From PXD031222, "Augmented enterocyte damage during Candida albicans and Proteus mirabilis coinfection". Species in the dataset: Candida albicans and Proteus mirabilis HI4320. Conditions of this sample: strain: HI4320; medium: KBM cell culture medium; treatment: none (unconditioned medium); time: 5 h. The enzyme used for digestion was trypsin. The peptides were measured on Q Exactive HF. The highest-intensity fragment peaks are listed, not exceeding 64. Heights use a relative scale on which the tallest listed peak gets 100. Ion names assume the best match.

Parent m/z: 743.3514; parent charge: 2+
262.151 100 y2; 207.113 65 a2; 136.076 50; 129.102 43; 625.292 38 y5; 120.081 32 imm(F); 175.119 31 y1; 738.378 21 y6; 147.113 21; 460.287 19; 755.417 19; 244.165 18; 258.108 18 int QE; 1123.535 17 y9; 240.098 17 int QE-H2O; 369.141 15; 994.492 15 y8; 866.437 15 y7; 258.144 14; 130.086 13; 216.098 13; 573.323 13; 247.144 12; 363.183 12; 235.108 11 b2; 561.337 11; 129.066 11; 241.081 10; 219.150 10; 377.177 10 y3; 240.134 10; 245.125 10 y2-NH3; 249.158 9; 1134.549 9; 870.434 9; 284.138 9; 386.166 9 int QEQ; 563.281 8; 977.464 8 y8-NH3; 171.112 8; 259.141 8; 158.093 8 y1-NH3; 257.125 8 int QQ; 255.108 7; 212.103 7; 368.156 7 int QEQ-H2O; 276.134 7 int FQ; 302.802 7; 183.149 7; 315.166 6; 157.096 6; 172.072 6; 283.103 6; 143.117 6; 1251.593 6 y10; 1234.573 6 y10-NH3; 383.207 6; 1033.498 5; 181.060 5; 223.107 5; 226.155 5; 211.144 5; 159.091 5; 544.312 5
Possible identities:
#1 SFQEQQITFDSR 0.99
Mass error: -0.9 ppm
Explained intensity: 49%
Backbone bonds with an ion: 9 of 11
Species: Proteus mirabilis